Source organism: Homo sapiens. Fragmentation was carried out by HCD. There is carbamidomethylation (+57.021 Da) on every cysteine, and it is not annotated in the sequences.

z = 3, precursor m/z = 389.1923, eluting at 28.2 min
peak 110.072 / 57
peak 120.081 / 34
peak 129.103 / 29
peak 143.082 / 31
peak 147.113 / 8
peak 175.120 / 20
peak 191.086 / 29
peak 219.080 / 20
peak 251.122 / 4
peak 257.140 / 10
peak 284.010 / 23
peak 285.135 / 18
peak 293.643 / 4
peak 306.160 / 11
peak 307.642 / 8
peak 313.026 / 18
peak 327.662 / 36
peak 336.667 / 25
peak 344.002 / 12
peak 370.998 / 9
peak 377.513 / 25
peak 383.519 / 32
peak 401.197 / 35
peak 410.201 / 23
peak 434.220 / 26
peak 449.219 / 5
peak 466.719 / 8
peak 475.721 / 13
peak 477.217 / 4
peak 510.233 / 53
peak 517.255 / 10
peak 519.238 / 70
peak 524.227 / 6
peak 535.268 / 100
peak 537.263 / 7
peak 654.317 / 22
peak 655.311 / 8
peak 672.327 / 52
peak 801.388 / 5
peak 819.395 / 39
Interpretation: KSMFHTQMR (confidence 99%)
Formula: C49H80N16O13S2
Share of listed intensity explained: 80%
Backbone bonds with an ion: 8 of 8
Protein: Histone-lysine N-methyltransferase SMYD1 (SMYD1, Q8NB12)
Organism: Homo sapiens
Observed mass: 1164.555 Da
Assignments:
peak 110.072 / 57 <Imm-H>
peak 120.081 / 34 <Imm-F>
peak 129.103 / 29 <unassigned>
peak 143.082 / 31 <unassigned>
peak 147.113 / 8 <unassigned>
peak 175.120 / 20 <y1>
peak 191.086 / 29 <int(SM-CO)>
peak 219.080 / 20 <int(SM)>
peak 251.122 / 4 <unassigned>
peak 257.140 / 10 <int(FH-CO)>
peak 284.010 / 23 <unassigned>
peak 285.135 / 18 <int(FH)>
peak 293.643 / 4 <unassigned>
peak 306.160 / 11 <y2>
peak 307.642 / 8 <b5-NH3++>
peak 313.026 / 18 <unassigned>
peak 327.662 / 36 <y5-H2O++>
peak 336.667 / 25 <y5++>
peak 344.002 / 12 <unassigned>
peak 370.998 / 9 <unassigned>
peak 377.513 / 25 <unassigned>
peak 383.519 / 32 <prec-NH3+++>
peak 401.197 / 35 <y6-H2O++>
peak 410.201 / 23 <y6++>
peak 434.220 / 26 <y3>
peak 449.219 / 5 <unassigned>
peak 466.719 / 8 <y7-H2O++>
peak 475.721 / 13 <y7++>
peak 477.217 / 4 <b4-NH3>
peak 510.233 / 53 <y8-H2O++>
peak 517.255 / 10 <y4-H2O>
peak 519.238 / 70 <y8++>
peak 524.227 / 6 <unassigned>
peak 535.268 / 100 <y4>
peak 537.263 / 7 <unassigned>
peak 654.317 / 22 <y5-H2O>
peak 655.311 / 8 <unassigned>
peak 672.327 / 52 <y5>
peak 801.388 / 5 <y6-H2O>
peak 819.395 / 39 <y6>